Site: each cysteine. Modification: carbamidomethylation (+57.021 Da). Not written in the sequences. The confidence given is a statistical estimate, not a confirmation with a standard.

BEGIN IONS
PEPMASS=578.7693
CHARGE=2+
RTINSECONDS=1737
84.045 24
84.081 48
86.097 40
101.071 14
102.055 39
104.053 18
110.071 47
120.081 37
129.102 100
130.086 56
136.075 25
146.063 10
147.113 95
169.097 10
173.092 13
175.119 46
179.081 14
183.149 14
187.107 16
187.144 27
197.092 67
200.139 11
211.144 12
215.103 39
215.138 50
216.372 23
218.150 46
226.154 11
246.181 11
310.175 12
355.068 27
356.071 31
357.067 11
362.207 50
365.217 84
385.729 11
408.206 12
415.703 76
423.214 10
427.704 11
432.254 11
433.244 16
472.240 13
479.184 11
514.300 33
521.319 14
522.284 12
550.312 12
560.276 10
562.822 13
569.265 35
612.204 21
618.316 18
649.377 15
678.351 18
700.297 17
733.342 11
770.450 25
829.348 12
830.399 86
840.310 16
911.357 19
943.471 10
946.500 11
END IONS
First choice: (pyro)-QETHTMEAVK
Match confidence: secure
Could also be: none found
Error: +0.9 ppm | Explained intensity: 31% | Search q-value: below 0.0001 | Source protein: Phenylalanine--tRNA ligase, mitochondrial (Fars2, Q99M01) | Protein positions: 228-237 | Protein's organism: Mus musculus
Fragment ions:
| m/z | ion |
|---|---|
| 84.045 | a1 |
| 84.081 | K-NH3 immonium |
| 101.071 | Q immonium |
| 102.055 | E immonium |
| 104.053 | M immonium |
| 110.071 | H immonium |
| 129.102 | y1-H2O |
| 130.086 | y1-NH3 |
| 147.113 | y1 |
| 246.181 | y2 |
| 408.206 | y7^2 |
| 479.184 | b4 |
| 560.276 | y5-NH3 |
| 678.351 | y6 |
| 840.310 | b7 |
| 911.357 | b8 |

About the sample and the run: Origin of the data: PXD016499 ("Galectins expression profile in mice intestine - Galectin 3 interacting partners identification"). The sample was obtained from Mus musculus. Sample conditions: strain: C57BL/6; material: jejunum enterocytes. Protease for the digest: trypsin. Fragmentation used: HCD.